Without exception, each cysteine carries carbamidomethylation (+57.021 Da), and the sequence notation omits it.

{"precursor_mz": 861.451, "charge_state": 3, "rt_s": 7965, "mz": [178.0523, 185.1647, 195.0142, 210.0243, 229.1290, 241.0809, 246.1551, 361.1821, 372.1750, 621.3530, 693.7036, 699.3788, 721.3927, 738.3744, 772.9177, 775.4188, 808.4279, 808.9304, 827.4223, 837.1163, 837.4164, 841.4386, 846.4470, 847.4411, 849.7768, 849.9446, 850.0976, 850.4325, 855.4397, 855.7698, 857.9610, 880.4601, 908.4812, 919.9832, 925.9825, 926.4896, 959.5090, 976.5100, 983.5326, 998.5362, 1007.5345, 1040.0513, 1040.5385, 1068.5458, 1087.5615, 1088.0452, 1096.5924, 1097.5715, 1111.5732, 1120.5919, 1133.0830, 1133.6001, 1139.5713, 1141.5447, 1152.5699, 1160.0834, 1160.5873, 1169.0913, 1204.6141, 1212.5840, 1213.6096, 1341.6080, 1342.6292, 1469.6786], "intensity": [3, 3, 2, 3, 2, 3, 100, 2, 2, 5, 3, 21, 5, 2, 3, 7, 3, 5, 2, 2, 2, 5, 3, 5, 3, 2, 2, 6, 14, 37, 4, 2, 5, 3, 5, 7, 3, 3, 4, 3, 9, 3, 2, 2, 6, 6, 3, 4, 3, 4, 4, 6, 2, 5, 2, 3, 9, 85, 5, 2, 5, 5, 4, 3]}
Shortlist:
1) [Acetyl]-SELDQLRQEAEQLKNQIRDAR | 90%
Monoisotopic mass: 2581.3208 Da
Matched intensity: 66%
Bonds covered: 10 of 20
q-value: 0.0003
Neutral mass: 2581.331 Da
Order not fixed by the main ion series: S1-E2, D4-R7, Q8-E9, L13-R18
Marked peaks: y2 +AR 246.1551; y3 +D 361.1821; y10 2+ 621.3530; y12 2+ +AE 721.3927; y14 2+ +QE 849.9446; y19 3+ 775.4188; b3 +[Acetyl]-SEL 372.1750; b9 1141.5447; b10 +A 1212.5840; b11 +E 1341.6080; b12 +Q 1469.6786; b18 2+ 1111.5732; b19 2+ +D 1169.0913; b20 2+ +A 1204.6141; y2-NH3 229.1290; y8-NH3 983.5326; y14-NH3 2+ 841.4386; y17-NH3 2+ 1040.0513; y18-NH3 2+ 1097.5715; b2-H2O 241.0809; b19-H2O 2+ 1160.0834; b19-NH3 2+ 1160.5873; precursor-H2O 3+ 855.4397; precursor-NH3 3+ 855.7698

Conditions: Species in the dataset: Homo sapiens and Mus musculus. Digestion of the proteins employed trypsin. Instrument for these spectra: Q Exactive.